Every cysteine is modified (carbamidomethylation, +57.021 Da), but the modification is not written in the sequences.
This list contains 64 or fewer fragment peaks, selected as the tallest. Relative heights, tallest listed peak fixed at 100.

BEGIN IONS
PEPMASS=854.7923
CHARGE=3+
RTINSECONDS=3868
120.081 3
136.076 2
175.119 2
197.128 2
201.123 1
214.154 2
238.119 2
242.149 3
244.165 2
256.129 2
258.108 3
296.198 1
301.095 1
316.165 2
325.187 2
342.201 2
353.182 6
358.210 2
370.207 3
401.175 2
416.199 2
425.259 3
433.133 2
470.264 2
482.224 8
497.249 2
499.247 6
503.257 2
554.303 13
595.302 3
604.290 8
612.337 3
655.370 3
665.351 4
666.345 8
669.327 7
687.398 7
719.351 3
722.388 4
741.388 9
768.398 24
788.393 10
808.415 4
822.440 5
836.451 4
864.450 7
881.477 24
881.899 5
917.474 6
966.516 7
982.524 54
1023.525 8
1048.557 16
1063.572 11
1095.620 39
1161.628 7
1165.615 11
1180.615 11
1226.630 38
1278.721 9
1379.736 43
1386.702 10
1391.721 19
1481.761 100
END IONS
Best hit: QIQELAGILDPSAMLTLVDEHIR (99%)
Precursor error: +1.1 ppm
Intensity explained: 59%
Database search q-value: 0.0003
Measured neutral mass: 2561.355 Da
Assignments: 175.119 y_1 | 214.154 a_2 | 238.119 PSA-H2O internal | 242.149 b_2 | 256.129 PSA internal | 258.108 QE internal | 316.165 AML internal | 342.201 ILD internal | 353.182 b_3-NH3 | 370.207 b_3 | 425.259 y_3 | 482.224 b_4-NH3 | 499.247 b_4 | 554.303 y_4 | 595.302 b_5-NH3 | 612.337 b_5 | 665.351 b_6-H2O | 666.345 b_6-NH3 | 669.327 y_5 | 722.388 b_7-H2O | 741.388 y_13²⁺ | 768.398 y_6 | 836.451 b_8-NH3 | 864.450 y_7-NH3 | 881.477 y_7 | 982.524 y_8 | 1063.572 b_10-H2O | 1095.620 y_9 | 1161.628 b_11-NH3 | 1481.761 y_13

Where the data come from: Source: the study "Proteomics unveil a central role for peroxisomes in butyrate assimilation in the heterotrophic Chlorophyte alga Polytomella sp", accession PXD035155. Biological source: Polytomella sp. SAG 198.80. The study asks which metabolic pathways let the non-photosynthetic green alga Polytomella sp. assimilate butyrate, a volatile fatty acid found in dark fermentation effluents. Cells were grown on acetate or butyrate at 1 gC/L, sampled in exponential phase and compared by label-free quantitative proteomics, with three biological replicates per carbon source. Recorded for this sample: strain: SAG 198.80; material: cells; medium: HBP medium with butyrate (1 gC/L); time: exponential growth phase. The proteins had been digested by trypsin. Acquired on Q Exactive HF.